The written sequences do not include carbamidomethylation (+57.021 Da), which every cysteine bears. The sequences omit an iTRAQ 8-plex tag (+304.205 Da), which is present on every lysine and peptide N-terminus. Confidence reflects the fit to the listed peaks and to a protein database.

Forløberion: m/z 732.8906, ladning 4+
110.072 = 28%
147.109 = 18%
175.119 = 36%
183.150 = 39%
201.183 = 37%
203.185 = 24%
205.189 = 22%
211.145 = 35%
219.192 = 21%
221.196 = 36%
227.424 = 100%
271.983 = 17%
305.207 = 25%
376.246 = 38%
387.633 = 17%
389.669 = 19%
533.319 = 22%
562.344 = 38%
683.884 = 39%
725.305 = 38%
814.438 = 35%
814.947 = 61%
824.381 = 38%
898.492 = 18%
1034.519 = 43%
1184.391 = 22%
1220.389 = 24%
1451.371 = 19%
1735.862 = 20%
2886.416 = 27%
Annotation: 175.119 y1; 725.305 y5; 824.381 y6; 1034.519 y8; 376.246 b1; 562.344 b5²⁺; 683.884 b7²⁺; 814.438 b9²⁺; 898.492 b11²⁺; 814.947 b9²⁺ iso1
Match: ALSKDQDFNPAVPLVENFCR
Chance of being right: 90%
Modified residues: only the fixed ones
Calculated monoisotopic mass: 2927.5425 Da
Mass error: -3.1 ppm
Bonds covered: 9 of 19
Species: Capra hircus
Order taken from the database: L2-D5, Q6-D7, F8-N9, P10-A11, P13-L14, E16-C19

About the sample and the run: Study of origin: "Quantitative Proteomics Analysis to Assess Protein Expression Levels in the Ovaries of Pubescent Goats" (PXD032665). Taxon: Capra hircus. Recorded for this sample: strain: Anhui white goat; material: ovary; itraq mix: prepubertal and pubertal ovaries. The peptides result from digestion with trypsin. Instrument: Q Exactive HF.